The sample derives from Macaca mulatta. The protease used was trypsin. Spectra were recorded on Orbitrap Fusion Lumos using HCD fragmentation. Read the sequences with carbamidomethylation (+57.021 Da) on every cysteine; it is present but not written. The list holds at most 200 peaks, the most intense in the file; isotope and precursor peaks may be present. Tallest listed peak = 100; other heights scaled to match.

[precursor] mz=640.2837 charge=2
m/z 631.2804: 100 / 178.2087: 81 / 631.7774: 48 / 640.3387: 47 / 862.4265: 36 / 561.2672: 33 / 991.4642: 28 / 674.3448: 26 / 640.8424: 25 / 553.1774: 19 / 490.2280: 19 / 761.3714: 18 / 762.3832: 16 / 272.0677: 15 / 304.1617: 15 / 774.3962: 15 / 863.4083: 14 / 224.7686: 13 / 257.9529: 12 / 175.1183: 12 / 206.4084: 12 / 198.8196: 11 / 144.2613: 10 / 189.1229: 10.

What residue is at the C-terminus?
Arginine, R.

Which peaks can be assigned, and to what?
175.1183,y1
272.0677,b2-NH3
304.1617,y2
490.2280,y4
561.2672,y5
631.2804,p-H2O++
631.7774,p-H2O++ isotope
674.3448,y6
761.3714,y7
862.4265,y8
991.4642,y9

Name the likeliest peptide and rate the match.
QCETSLAGEER
Confidence in the match: secure

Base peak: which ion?
Ion: p-H2O++. m/z: 631.2804. Corresponds to the whole peptide after loss of water.